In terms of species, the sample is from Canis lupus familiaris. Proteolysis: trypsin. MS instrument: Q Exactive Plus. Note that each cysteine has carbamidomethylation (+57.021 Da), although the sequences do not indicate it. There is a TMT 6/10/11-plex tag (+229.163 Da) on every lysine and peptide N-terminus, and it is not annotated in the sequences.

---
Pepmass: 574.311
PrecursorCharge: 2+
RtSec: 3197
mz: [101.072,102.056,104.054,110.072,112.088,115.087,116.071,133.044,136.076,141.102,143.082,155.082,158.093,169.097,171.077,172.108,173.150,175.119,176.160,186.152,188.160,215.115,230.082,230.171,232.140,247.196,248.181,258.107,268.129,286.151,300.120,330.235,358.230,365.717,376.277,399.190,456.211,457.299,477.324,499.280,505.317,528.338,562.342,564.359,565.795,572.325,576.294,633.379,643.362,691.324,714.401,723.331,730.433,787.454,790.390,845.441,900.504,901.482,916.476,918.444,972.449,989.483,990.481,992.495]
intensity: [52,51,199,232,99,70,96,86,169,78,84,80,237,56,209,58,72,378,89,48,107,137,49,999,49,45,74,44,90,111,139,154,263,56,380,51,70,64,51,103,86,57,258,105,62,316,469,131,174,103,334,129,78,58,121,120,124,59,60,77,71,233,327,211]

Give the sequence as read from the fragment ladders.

The precursor ion (m/z 574.311, charge 2+) has a neutral mass of 1146.607 Da.

y series read C-terminus first; origin at water plus a proton (19.018):
y1 175.119: +156.101 = R
y2 232.140: +57.021 = G
y 576.294: +344.154 = residues not identified by this step
y 691.324: +115.030 = D
y 790.390: +99.066 = V
What is left from the last y ion to MH+: 357.22 = Q with the terminal +229.16

b-ion series, N-terminus onward, starting at 1.007 (a proton):
b1 358.230: +357.223 = Q with the terminal +229.16
b2 457.299: +99.069 = V
b3 572.325: +115.026 = D
b4 643.362: +71.037 = A
b5 714.401: +71.039 = A
b6 845.441: +131.040 = M
b7 916.476: +71.035 = A
The last b ion falls 213.13 short of MH+ minus water, which corresponds to possibly G + R, or N + V (order not shown)

So the match is QVDAAMAGR, and its mass works out to 1146.602 Da.

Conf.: probable, 90%
Fragment annotation:
mz,ion
230.17,cleaved tag
576.29,y6
175.12,y1
714.40,b5
572.33,b3
358.23,b1
158.09,y1-NH3
104.05,imm M
643.36,b4
330.24,a1
215.12,y2-NH3
790.39,y8
845.44,b6
286.15,y3-NH3
691.32,y7
112.09,imm R-NH3
457.30,b2
565.80,prec-NH3^2
916.48,b7
101.07,imm Q
232.14,y2
258.11,int(DAA)